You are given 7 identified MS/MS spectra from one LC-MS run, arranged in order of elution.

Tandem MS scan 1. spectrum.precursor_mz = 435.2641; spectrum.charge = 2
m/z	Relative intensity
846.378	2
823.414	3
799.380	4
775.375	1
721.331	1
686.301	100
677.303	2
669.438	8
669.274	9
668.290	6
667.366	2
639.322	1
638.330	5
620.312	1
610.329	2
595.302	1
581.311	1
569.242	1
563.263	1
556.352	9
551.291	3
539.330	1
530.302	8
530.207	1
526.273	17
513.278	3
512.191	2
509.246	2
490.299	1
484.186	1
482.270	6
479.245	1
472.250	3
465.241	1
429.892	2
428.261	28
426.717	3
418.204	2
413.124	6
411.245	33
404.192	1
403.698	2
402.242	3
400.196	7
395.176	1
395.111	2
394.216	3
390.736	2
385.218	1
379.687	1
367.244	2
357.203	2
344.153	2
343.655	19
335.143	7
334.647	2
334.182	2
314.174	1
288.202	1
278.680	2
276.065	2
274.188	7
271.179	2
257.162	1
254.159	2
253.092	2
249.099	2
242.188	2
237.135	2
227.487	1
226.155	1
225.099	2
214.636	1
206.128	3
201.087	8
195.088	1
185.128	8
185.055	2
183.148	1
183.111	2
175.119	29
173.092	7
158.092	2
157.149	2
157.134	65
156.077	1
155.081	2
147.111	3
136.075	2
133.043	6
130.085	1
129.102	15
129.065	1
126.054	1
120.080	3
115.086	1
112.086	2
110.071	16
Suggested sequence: AEIKPGVR 98%
Neutral mass: 868.514 Da
Identified fragments: 175.119 y1 | 274.188 y2 | 428.261 y4 | 214.636 y4++ | 556.352 y5 | 278.680 y5++ | 669.438 y6 | 201.087 b2 | 314.174 b3 | 158.092 y1-NH3 | 257.162 y2-NH3 | 539.330 y5-NH3 | 390.736 y7-H2O++ | 173.092 a2 | 112.086 Imm-R-NH3

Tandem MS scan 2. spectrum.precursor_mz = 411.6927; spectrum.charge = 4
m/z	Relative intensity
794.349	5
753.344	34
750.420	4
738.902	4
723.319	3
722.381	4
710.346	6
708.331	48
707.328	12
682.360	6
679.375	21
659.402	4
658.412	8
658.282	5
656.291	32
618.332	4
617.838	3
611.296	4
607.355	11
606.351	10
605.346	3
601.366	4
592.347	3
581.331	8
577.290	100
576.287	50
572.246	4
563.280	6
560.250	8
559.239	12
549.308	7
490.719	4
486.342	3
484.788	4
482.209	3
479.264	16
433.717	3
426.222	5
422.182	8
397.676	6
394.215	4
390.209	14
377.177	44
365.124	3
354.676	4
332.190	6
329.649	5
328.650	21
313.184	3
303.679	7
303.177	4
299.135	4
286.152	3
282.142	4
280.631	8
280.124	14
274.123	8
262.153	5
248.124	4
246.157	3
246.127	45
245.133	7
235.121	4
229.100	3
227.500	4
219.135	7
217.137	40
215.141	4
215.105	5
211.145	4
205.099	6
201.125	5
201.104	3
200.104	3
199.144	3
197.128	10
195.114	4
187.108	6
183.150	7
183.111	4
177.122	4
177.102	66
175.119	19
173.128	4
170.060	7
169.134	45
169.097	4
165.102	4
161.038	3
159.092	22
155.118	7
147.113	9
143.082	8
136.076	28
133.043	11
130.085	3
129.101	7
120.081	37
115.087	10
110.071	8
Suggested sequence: AGSTALYWAC[Carbamidomethyl]HGGHR 90%
Neutral mass: 1642.742 Da
Identified fragments: 175.119 y1 | 426.222 y4 | 563.280 y5 | 282.142 y5++ | 723.319 y6 | 794.349 y7 | 397.676 y7++ | 490.719 y8++ | 572.246 y9++ | 205.099 y4-NH3++ | 482.209 y8-NH3++ | 299.135 b4-H2O | 110.071 Imm-H | 133.043 Imm-C(cam) | 136.076 Imm-Y | 159.092 Imm-W
Further peaks fit a co-eluting peptide: GFC[Carbamidomethyl]LPPHC[Carbamidomethyl]SR, 3+, precursor 410.86. Ions: 262.153 y2 | 422.182 y3 | 559.239 y4 | 656.291 y5 | 753.344 y6

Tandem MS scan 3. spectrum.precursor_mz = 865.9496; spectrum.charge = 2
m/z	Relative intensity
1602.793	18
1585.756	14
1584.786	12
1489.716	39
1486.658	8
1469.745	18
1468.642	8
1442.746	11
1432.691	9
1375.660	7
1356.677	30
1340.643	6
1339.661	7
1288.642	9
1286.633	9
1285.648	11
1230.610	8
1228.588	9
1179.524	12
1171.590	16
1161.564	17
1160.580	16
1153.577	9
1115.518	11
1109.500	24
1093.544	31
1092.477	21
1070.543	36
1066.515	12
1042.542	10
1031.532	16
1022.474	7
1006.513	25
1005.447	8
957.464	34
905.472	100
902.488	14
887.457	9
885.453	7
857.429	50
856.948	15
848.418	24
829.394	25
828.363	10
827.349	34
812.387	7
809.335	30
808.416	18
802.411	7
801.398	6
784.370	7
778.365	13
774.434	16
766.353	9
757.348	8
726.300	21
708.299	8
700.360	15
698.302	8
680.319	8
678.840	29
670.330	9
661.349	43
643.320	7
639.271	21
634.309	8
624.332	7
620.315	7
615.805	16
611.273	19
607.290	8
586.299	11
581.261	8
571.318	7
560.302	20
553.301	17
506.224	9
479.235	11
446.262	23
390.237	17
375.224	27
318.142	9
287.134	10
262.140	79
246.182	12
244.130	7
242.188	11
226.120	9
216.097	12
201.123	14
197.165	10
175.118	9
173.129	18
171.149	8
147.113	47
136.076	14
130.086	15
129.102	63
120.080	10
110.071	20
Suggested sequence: KLGGSQEEQITNAIDK 99%
Neutral mass: 1729.885 Da
Identified fragments: 147.113 y1 | 262.140 y2 | 375.224 y3 | 446.262 y4 | 560.302 y5 | 661.349 y6 | 774.434 y7 | 902.488 y8 | 1031.532 y9 | 1160.580 y10 | 1288.642 y11 | 1375.660 y12 | 1432.691 y13 | 1489.716 y14 | 1602.793 y15 | 242.188 b2 | 571.318 b6 | 700.360 b7 | 829.394 b8 | 957.464 b9 | 479.235 b9++ | 1070.543 b10 | 1171.590 b11 | 586.299 b11++ | 1285.648 b12 | 643.320 b12++ | 1356.677 b13 | 678.840 b13++ | 1469.745 b14 | 1584.786 b15 | 129.102 y1-H2O | 130.086 y1-NH3 | 244.130 y2-H2O | 885.453 y8-NH3 | 1585.756 y15-NH3 | 553.301 b6-H2O | 812.387 b8-NH3 | 1153.577 b11-H2O | 634.309 b12-H2O++ | 1339.661 b13-NH3 | 670.330 b13-NH3++ | 856.948 precursor-H2O++ | 857.429 precursor-NH3++ | 216.097 int SQ | 287.134 int TNA

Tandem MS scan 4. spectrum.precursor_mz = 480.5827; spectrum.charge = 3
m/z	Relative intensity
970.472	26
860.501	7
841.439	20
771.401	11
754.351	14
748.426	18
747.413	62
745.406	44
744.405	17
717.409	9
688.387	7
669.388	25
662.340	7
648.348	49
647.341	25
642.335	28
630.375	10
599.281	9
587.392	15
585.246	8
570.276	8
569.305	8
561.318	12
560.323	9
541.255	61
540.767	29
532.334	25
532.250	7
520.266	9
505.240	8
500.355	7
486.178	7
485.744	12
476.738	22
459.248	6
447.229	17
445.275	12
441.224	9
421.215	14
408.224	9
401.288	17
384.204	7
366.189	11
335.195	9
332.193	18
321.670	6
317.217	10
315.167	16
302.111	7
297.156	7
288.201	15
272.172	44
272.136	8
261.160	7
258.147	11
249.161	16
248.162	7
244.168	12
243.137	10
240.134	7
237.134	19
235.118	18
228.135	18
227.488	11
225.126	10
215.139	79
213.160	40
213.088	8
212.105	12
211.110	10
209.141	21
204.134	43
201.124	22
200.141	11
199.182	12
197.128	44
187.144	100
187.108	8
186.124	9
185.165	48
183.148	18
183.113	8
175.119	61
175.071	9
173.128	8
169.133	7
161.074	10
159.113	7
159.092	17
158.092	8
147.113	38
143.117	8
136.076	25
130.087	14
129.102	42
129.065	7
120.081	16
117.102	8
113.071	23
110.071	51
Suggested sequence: EIVQEGDHMIIR 99%
Neutral mass: 1438.726 Da
Identified fragments: 175.119 y1 | 288.201 y2 | 401.288 y3 | 532.334 y4 | 669.388 y5 | 335.195 y5++ | 841.439 y7 | 421.215 y7++ | 970.472 y8 | 485.744 y8++ | 243.137 b2 | 158.092 y1-NH3 | 384.204 y6-NH3++ | 476.738 y8-H2O++ | 540.767 y9-H2O++ | 541.255 y9-NH3++ | 647.341 y11-NH3++ | 225.126 b2-H2O | 215.139 a2 | 110.071 Imm-H

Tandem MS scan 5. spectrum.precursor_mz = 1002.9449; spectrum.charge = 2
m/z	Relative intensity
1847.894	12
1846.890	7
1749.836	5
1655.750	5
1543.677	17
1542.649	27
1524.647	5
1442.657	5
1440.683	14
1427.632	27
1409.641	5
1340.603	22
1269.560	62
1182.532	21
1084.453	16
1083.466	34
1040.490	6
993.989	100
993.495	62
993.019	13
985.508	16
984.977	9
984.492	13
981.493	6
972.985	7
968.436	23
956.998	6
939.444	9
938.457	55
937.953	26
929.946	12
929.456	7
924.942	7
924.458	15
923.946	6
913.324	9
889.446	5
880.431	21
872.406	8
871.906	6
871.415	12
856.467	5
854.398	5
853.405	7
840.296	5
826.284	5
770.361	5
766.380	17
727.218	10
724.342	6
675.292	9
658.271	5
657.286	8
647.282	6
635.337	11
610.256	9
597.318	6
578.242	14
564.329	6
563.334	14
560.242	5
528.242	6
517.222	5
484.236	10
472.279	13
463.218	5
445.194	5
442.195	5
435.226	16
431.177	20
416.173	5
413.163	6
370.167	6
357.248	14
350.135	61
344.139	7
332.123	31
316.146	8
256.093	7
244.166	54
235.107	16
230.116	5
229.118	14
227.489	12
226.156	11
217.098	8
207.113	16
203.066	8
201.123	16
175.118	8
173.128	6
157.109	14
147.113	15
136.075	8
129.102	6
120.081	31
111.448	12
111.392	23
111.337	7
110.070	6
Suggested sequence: FSDLDSASVDSDMYDLPK 99%
Neutral mass: 2003.875 Da
Identified fragments: 147.113 y1 | 244.166 y2 | 357.248 y3 | 472.279 y4 | 635.337 y5 | 766.380 y6 | 968.436 y8 | 1083.466 y9 | 1182.532 y10 | 1269.560 y11 | 1340.603 y12 | 1427.632 y13 | 1542.649 y14 | 1655.750 y15 | 235.107 b2 | 350.135 b3 | 463.218 b4 | 578.242 b5 | 129.102 y1-H2O | 226.156 y2-H2O | 1524.647 y14-H2O | 217.098 b2-H2O | 332.123 b3-H2O | 207.113 a2 | 435.226 a4 | 431.177 int SDLD | 120.081 Imm-F | 136.075 Imm-Y

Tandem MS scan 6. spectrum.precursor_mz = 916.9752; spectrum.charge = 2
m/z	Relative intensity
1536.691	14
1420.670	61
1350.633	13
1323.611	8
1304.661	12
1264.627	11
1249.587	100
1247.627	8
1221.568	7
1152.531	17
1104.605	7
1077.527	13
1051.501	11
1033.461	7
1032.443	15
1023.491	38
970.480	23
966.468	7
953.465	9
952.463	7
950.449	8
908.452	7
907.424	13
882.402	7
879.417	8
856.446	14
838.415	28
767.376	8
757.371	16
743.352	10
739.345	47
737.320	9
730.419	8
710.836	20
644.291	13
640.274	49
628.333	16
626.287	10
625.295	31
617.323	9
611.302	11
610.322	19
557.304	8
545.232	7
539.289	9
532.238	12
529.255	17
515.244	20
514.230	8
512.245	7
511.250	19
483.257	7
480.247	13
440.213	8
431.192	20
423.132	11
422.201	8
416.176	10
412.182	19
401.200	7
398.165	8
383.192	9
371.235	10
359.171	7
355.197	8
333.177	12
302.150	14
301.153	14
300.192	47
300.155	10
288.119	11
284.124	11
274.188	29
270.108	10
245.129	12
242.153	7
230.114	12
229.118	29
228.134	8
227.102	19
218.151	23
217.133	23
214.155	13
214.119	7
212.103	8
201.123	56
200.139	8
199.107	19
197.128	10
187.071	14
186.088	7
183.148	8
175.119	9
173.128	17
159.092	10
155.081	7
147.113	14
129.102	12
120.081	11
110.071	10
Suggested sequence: SLVLPGSQTAFDLDDVR 99%
Neutral mass: 1831.936 Da
Identified fragments: 175.119 y1 | 274.188 y2 | 617.323 y5 | 879.417 y7 | 950.449 y8 | 1051.501 y9 | 1323.611 y12 | 1420.670 y13 | 710.836 y13++ | 767.376 y14++ | 201.123 b2 | 300.192 b3 | 1249.587 y11-NH3 | 625.295 y11-NH3++ | 173.128 a2 | 908.452 precursor-NH3++ | 355.197 int LPGS | 120.081 Imm-F
Further peaks fit a co-eluting peptide: IDATQVEVNPFGETPEGQVVC[Carbamidomethyl]FDAK, 3+, precursor 917.44. Ions: 147.113 y1 | 218.151 y2 | 229.118 b2 | 300.155 b3 | 333.177 y3 | 401.200 b4 | 480.247 y4 | 640.274 y5 | 739.345 y6 | 757.371 b7 | 838.415 y7 | 966.468 y8 | 970.480 b9 | 1023.491 y9 | 1152.531 y10 | 1350.633 y12 | 1536.691 y14

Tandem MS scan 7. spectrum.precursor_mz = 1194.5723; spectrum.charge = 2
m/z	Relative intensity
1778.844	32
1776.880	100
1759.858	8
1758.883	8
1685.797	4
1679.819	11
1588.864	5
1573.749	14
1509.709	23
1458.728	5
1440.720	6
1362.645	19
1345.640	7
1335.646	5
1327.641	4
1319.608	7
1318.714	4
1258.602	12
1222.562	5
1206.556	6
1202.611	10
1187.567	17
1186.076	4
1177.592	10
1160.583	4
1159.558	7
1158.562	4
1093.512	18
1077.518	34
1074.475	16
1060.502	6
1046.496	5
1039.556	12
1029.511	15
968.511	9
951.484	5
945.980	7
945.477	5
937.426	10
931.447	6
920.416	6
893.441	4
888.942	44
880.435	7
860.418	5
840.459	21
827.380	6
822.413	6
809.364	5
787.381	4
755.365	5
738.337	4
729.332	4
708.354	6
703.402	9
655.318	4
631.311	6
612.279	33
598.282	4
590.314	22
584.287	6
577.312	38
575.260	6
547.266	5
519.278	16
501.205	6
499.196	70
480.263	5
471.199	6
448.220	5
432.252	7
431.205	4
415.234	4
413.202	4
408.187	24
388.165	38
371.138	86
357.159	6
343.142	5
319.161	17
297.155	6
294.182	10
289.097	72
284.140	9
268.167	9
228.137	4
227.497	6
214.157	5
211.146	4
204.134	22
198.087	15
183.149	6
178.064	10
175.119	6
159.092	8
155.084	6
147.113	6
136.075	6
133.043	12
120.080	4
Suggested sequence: [Gln->pyro-Glu]-QVC[Carbamidomethyl]QLPGLFC[Carbamidomethyl]YAQHIASIDGK 99%
Neutral mass: 2387.130 Da
Identified fragments: 147.113 y1 | 204.134 y2 | 319.161 y3 | 432.252 y4 | 519.278 y5 | 590.314 y6 | 703.402 y7 | 840.459 y8 | 968.511 y9 | 1039.556 y10 | 1202.611 y11 | 1362.645 y12 | 1509.709 y13 | 755.365 y13++ | 1679.819 y15 | 1776.880 y16 | 888.942 y16++ | 945.477 y17++ | 371.138 b3 | 499.196 b4 | 612.279 b5 | 951.484 y9-NH3 | 1345.640 y12-NH3 | 1758.883 y16-H2O | 1759.858 y16-NH3 | 880.435 y16-NH3++ | 343.142 a3 | 471.199 a4 | 584.287 a5 | 1186.076 precursor-NH3++ | 183.149 int LP-CO | 211.146 int LP | 268.167 int LPG | 289.097 int C[Carbamidomethyl]Q | 388.165 int VC[Carbamidomethyl]Q | 415.234 int PGLF | 120.080 Imm-F | 133.043 Imm-C(cam) | 136.075 Imm-Y | 945.980 y17++ 13C

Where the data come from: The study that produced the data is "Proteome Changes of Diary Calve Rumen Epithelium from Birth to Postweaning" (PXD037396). Sampled organism(s): Bos taurus. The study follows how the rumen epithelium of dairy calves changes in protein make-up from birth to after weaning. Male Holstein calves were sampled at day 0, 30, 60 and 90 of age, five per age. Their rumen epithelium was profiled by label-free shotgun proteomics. The sample: strain: Holstein; material: rumen epithelium. Digestion enzyme: trypsin. Spectra were recorded on Q Exactive HF using HCD fragmentation.